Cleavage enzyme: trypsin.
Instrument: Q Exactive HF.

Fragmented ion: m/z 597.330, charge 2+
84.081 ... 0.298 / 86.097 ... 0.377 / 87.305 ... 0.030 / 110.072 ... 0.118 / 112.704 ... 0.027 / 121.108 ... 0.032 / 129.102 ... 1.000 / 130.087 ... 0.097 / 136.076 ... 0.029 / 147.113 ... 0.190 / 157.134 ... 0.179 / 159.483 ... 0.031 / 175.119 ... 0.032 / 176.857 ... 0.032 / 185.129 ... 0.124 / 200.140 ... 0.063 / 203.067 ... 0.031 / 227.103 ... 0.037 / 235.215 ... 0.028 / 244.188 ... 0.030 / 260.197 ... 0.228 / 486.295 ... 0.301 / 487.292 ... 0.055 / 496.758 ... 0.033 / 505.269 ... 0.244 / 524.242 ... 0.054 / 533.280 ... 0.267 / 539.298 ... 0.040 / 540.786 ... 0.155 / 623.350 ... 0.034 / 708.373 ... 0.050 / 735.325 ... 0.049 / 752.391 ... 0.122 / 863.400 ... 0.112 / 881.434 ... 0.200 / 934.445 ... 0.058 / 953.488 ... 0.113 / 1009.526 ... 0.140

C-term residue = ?
Lysine, i.e. K.

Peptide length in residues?
Residues: 10.

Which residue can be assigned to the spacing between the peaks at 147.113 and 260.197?
A difference of 113.084 is observed; it matches leucine or isoleucine (L/I), residue mass 113.084.

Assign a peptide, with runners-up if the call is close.
- ALEEKHPEIK (high, 98%)

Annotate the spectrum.
147.113 y1
260.197 y2
486.295 y4
623.350 y5
1009.526 y8
505.269 y8 2+
185.129 b2
708.373 b6
129.102 y1-H2O
130.087 y1-NH3
496.758 y8-NH3 2+
157.134 a2
227.103 int PE
84.081 Imm-K-NH3
86.097 Imm-L/I
110.072 Imm-H

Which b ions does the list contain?
b2 and b6.

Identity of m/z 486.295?
At m/z 486.295: y4, corresponding to the last 4 residues (PEIK), charge 1+.